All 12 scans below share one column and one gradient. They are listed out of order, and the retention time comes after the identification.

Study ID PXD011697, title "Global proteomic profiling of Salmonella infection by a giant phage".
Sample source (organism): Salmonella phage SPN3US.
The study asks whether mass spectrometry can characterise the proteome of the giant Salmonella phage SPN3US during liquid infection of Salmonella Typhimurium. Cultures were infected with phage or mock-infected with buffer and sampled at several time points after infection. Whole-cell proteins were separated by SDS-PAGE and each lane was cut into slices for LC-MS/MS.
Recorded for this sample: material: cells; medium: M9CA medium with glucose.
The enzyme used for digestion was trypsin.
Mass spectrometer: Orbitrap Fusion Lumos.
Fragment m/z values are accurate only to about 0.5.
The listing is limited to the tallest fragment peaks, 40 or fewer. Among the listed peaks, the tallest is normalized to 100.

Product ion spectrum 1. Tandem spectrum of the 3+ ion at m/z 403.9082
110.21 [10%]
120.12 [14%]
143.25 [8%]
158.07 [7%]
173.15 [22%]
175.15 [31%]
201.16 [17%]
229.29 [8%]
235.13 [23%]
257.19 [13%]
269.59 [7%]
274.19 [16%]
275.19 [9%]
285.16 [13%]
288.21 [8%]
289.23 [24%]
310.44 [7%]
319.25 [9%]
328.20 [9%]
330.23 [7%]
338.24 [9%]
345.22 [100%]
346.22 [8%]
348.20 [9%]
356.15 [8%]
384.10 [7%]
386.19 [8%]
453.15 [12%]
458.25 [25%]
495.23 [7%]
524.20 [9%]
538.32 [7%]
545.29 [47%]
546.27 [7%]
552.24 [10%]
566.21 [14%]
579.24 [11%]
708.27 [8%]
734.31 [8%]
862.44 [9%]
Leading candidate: LPHFAVSIAVR, probability 99%
Interpreted peaks: y3 345.22 | y5 545.29 | y1 175.15 | y4 458.25 | y3++ 173.15 | y2 274.19 | F immonium 120.12 | b5 566.21 | y2-NH3 257.19 | y8 862.44 | b3 348.20 | y3-NH3 328.20 | b7-H2O 734.31 | b3-H2O 330.23 | y1-NH3 158.07 | y5 iso1 546.27 | b4 495.23
tR = 72.7 min

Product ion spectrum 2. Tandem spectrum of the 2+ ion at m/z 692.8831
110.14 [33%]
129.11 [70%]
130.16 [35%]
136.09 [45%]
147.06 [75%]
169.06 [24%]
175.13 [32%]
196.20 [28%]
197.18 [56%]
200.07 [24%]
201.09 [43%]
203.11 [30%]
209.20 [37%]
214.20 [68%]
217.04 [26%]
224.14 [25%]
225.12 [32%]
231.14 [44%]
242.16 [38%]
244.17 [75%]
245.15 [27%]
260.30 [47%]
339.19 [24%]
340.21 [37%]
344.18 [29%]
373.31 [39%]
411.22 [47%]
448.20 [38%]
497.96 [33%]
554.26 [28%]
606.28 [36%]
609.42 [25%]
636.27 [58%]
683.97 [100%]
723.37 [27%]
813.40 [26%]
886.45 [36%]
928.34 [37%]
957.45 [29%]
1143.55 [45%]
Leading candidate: QLDAAYNHVLLK, probability 99%
Interpreted peaks: precursor-H2O++ 683.97 | y1 147.06 | y1-H2O 129.11 | a2 214.20 | b4-NH3 411.22 | y2 260.30 | y10 1143.55 | Y immonium 136.09 | y3 373.31 | b2 242.16 | b3-NH3 340.21 | y7 886.45 | H immonium 110.14 | b2-NH3 225.12 | y8 957.45 | b10-H2O++ 554.26 | y6 723.37 | b2-H2O 224.14 | y5 609.42 | b3-H2O 339.19
tR = 53.0 min

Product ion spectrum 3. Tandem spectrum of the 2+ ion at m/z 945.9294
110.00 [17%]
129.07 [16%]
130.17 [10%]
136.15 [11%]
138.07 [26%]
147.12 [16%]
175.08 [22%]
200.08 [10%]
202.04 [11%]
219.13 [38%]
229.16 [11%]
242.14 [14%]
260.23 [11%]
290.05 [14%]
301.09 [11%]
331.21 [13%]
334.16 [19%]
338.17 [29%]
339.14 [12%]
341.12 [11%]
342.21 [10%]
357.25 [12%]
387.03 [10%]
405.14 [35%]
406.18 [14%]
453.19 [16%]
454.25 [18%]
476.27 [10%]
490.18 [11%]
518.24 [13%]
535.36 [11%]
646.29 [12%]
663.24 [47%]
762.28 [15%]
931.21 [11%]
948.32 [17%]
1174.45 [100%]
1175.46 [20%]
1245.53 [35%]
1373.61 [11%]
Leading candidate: AM(ox)ADLQAPEWVGAEC(cam)AR, probability 99%
Interpreted peaks: y10 1174.45 | y6 663.24 | b2 219.13 | b4 405.14 | y11 1245.53 | y1 175.08 | y10 iso1 1175.46 | y8 948.32 | y7 762.28 | y3 406.18 | b3 290.05 | b5 518.24 | b6 646.29 | y12 1373.61 | a5 490.18 | y4 535.36 | b2-NH3 202.04 | y2-NH3 229.16 | b4-H2O 387.03
tR = 60.6 min

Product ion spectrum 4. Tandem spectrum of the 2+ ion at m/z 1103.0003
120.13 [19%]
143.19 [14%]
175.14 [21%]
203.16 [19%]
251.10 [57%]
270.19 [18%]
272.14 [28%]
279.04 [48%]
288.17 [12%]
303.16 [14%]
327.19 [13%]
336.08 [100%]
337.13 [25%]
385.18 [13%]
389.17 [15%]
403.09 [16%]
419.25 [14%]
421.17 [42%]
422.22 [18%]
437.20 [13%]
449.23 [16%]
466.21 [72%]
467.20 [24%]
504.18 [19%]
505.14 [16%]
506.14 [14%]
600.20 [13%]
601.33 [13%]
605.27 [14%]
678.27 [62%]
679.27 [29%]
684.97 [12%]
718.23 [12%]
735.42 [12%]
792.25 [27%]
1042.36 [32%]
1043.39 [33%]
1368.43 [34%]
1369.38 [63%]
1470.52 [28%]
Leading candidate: FMGITSVTPNDSYNPDYQR, probability 99%
Interpreted peaks: b3 336.08 | y3 466.21 | y5 678.27 | a2 251.10 | b2 279.04 | a4 421.17 | y11 1368.43 | y8 1042.36 | y5 iso1 679.27 | y6 792.25 | y3 iso1 467.20 | y1 175.14 | b4 449.23 | y2 303.16 | y12++ 735.42 | y11++ 684.97 | b7-H2O 718.23
tR = 67.5 min

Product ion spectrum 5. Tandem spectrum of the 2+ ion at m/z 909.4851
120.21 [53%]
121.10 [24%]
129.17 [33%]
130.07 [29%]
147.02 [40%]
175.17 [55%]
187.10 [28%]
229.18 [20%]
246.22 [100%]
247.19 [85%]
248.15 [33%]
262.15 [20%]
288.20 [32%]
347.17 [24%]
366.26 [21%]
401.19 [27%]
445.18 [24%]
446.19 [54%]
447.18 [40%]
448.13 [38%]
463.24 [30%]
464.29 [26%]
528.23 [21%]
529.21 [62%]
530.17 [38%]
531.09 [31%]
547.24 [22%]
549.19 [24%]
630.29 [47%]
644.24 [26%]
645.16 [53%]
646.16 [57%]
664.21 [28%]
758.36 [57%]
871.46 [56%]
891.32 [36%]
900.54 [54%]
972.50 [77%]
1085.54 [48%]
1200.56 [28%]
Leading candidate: VSTSDQDLTLQTQILR, probability 99%
Interpreted peaks: y8 972.50 | y4 529.21 | y6 758.36 | y7 871.46 | y1 175.17 | precursor-H2O++ 900.54 | y9 1085.54 | y5 630.29 | y2 or b3 288.20 | b2 187.10 | y10 1200.56 | y3 401.19 | a4 347.17
tR = 65.9 min

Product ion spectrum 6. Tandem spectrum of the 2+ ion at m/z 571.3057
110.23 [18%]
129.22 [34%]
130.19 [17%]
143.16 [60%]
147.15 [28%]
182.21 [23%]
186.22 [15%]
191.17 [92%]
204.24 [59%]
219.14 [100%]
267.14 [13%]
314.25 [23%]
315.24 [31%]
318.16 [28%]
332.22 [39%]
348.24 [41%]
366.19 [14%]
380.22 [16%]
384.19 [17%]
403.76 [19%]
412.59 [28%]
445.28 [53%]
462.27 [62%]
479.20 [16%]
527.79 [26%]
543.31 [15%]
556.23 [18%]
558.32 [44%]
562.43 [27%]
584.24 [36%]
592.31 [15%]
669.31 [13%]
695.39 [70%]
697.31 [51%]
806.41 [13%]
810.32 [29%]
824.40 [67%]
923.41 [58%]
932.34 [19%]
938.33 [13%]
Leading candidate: SMVEHLIQGK, probability 99%
Interpreted peaks: b2 219.14 | a2 191.17 | y6 695.39 | y7 824.40 | y8++ 462.27 | y2 204.24 | y8 923.41 | y4 445.28 | b6 697.31 | y5 558.32 | y6++ 348.24 | y3 332.22 | b5 584.24 | b7 810.32 | b3 318.16 | y1 147.15 | precursor-H2O++ 562.43 | y9++ 527.79 | y3-H2O 314.25 | y7-H2O++ 403.76 | a5 556.23 | y2-H2O 186.22 | y7-H2O 806.41 | b8 938.33 | a6 669.31
tR = 49.6 min

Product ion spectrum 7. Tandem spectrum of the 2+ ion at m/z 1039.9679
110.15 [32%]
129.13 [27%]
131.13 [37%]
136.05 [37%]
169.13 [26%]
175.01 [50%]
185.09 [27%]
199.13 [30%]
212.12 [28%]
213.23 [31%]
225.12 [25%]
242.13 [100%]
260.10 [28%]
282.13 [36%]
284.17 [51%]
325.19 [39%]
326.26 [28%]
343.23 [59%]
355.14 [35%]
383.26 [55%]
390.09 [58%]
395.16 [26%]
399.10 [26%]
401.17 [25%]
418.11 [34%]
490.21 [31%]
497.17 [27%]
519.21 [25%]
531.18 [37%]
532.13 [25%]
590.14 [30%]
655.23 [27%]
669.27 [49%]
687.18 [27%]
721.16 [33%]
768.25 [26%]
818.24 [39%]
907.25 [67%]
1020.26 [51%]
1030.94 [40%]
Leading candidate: IQTWC(cam)EQILGEMAEHYA, probability 99%
Interpreted peaks: b2 242.13 | y8 907.25 | b3 343.23 | y3 390.09 | y9 1020.26 | precursor-H2O++ 1030.94 | b6 818.24 | b3-H2O 325.19 | Y immonium 136.05 | y6 721.16 | H immonium 110.15 | y5 590.14 | b2-NH3 225.12 | y4 519.21
tR = 95.7 min

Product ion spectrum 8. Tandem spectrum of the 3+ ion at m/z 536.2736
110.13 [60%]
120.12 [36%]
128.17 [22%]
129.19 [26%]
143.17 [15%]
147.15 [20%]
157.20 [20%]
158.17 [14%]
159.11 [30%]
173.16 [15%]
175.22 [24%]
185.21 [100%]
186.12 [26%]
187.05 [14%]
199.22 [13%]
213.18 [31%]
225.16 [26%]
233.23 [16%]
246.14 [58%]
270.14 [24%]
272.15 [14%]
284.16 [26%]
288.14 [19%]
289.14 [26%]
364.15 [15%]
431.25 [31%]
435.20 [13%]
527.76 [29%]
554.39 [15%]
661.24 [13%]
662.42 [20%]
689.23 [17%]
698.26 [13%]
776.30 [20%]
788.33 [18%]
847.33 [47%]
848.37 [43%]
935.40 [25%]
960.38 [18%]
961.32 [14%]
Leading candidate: VIASEFLADDDQRK, probability 99%
Interpreted peaks: a2 185.21 | y7 847.33 | F immonium 120.12 | b2 213.18 | y3 431.25 | b3 284.16 | y11++ 662.42 | y6 776.30 | y1 147.15 | y8 960.38 | y9++ 554.39 | y12++ 698.26 | y5 661.24
tR = 50.0 min

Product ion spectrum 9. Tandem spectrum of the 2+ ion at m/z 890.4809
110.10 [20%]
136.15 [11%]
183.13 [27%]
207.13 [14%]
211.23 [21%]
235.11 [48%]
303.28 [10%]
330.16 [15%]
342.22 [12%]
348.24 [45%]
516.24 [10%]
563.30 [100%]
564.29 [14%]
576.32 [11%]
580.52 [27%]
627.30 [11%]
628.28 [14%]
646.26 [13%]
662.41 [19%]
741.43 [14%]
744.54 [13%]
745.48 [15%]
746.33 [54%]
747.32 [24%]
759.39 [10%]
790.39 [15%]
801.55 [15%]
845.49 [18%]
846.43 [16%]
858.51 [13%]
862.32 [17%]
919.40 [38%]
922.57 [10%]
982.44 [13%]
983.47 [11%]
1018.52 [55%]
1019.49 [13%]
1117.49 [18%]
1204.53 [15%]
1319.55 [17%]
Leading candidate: YALLDSVVEQVPATFK, probability 99%
Interpreted peaks: y5 563.30 | y9 1018.52 | b2 235.11 | b3 348.24 | y8 919.40 | y6 662.41 | y10 1117.49 | y12 1319.55 | y7 790.39 | y11 1204.53 | b3-H2O 330.16 | a2 207.13 | y5 iso1 564.29 | b7-H2O 744.54 | y9 iso1 1019.49 | b5 576.32
tR = 90.4 min

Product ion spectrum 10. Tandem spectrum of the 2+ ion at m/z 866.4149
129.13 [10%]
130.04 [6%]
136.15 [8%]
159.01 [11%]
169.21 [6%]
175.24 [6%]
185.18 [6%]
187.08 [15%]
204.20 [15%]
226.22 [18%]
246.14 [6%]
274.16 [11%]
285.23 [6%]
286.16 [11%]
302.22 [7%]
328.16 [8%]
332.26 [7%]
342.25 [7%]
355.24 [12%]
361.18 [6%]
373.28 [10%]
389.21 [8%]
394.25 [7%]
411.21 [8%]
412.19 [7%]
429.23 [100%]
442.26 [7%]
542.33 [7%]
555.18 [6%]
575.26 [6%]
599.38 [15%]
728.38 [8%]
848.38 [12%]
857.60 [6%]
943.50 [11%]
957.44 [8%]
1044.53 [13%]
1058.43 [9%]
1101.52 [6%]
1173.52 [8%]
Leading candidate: ADVSWDTTQEGLPQGK, probability 99%
Interpreted peaks: y4 429.23 | y2 204.20 | y6 599.38 | b2 187.08 | b4-H2O 355.24 | a8 848.38 | b3 286.16 | y1-H2O 129.13 | b4 373.28 | y10 1058.43 | y9 957.44 | y4-H2O 411.21 | y11 or b11-NH3 1173.52 | y7 728.38 | y5 542.33 | y3 332.26 | precursor-H2O++ 857.60
tR = 58.2 min

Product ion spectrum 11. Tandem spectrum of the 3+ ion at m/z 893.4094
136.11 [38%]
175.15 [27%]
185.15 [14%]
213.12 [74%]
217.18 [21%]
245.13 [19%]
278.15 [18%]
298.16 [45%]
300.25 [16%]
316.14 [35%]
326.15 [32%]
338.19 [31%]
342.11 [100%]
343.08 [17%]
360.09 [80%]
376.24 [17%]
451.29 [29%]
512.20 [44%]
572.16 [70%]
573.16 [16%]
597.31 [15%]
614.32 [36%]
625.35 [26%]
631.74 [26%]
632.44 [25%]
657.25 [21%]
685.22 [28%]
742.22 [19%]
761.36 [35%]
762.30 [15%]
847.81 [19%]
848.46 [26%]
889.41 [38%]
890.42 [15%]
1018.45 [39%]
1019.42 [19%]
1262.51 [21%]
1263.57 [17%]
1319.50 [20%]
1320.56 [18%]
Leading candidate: (pyro)-QTM(ox)PDIGELPDYGPFEQFYLYR, probability 99%
Interpreted peaks: b3-H2O 342.11 | b3 360.09 | b2 213.12 | b5 572.16 | y7 1018.45 | y6 889.41 | Y immonium 136.11 | y4 614.32 | y5 761.36 | y2 338.19 | y3 451.29 | b6 685.22 | y1 175.15 | y9++ 631.74 | a6 657.25 | y9 1262.51 | y10 1319.50 | b7 742.22 | y13++ 847.81 | y7 iso1 1019.42 | y10 iso1 1320.56 | y9 iso1 1263.57 | b5 iso1 573.16 | y4-NH3 597.31 | y6 iso1 890.42 | y5 iso1 762.30 | a2 185.15
tR = 106.9 min

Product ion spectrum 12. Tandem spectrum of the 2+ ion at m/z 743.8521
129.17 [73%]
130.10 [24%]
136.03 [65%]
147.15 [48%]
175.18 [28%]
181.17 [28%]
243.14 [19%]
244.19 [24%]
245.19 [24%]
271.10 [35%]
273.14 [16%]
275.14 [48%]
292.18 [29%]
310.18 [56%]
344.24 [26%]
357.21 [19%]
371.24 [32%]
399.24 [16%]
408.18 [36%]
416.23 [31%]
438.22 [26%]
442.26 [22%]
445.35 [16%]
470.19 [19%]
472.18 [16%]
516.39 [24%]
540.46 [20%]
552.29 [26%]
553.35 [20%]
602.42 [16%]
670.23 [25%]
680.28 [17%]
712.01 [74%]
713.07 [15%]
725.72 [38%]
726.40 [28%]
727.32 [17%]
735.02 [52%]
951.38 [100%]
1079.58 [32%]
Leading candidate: M(ox)PYKGDNINGAYK, probability 99%
Interpreted peaks: y9 951.38 | y1-H2O 129.17 | Y immonium 136.03 | y2 310.18 | precursor-H2O++ 735.02 | y1 147.15 | b3 408.18 | y10 1079.58 | y2-H2O 292.18 | y4 438.22 | y5 552.29 | y10++ 540.46 | a6 680.28
tR = 37.0 min